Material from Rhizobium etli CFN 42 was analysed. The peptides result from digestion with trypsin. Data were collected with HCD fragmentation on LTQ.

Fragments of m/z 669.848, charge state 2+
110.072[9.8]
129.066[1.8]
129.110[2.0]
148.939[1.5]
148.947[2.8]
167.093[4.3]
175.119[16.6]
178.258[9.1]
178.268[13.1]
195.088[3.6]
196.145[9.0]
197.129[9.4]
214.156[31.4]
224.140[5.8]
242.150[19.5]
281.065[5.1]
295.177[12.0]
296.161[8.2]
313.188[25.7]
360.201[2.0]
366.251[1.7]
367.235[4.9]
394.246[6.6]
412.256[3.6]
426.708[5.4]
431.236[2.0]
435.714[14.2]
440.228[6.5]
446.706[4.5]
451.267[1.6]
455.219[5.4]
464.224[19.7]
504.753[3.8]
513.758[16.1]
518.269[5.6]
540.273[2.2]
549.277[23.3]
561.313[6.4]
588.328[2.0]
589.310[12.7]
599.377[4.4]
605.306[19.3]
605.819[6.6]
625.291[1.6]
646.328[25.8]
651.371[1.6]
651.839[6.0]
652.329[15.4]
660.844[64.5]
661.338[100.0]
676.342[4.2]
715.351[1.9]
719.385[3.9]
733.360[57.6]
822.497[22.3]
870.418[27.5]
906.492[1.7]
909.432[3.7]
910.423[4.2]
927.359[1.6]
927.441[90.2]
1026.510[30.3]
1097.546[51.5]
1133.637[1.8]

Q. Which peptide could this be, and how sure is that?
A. QIAVGHSGASAGQR, probability 99%

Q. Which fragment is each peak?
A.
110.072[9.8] [immonium H]
129.066[1.8] [int. GA]
129.110[2.0] [?]
148.939[1.5] [?]
148.947[2.8] [?]
167.093[4.3] [int. GH-28]
175.119[16.6] [y1]
178.258[9.1] [?]
178.268[13.1] [?]
195.088[3.6] [int. GH]
196.145[9.0] [?]
197.129[9.4] [?]
214.156[31.4] [a2]
224.140[5.8] [b2-18]
242.150[19.5] [b2]
281.065[5.1] [?]
295.177[12.0] [b3-18]
296.161[8.2] [b3-17]
313.188[25.7] [b3]
360.201[2.0] [y3]
366.251[1.7] [?]
367.235[4.9] [?]
394.246[6.6] [b4-18]
412.256[3.6] [b4]
426.708[5.4] [y9-18^2]
431.236[2.0] [y4]
435.714[14.2] [y9^2]
440.228[6.5] [?]
446.706[4.5] [?]
451.267[1.6] [b5-18]
455.219[5.4] [y10-18^2]
464.224[19.7] [y10^2]
504.753[3.8] [y11-18^2]
513.758[16.1] [y11^2]
518.269[5.6] [y5]
540.273[2.2] [y12-18^2]
549.277[23.3] [y12^2]
561.313[6.4] [?]
588.328[2.0] [b6-18]
589.310[12.7] [y6]
599.377[4.4] [?]
605.306[19.3] [?]
605.819[6.6] [y13^2]
625.291[1.6] [?]
646.328[25.8] [y7]
651.371[1.6] [?]
651.839[6.0] [?]
652.329[15.4] [?]
660.844[64.5] [parent-18^2]
661.338[100.0] [parent-17^2]
676.342[4.2] [b7-17]
715.351[1.9] [y8-18]
719.385[3.9] [?]
733.360[57.6] [y8]
822.497[22.3] [?]
870.418[27.5] [y9]
906.492[1.7] [?]
909.432[3.7] [y10-18]
910.423[4.2] [?]
927.359[1.6] [?]
927.441[90.2] [y10]
1026.510[30.3] [y11]
1097.546[51.5] [y12]
1133.637[1.8] [?]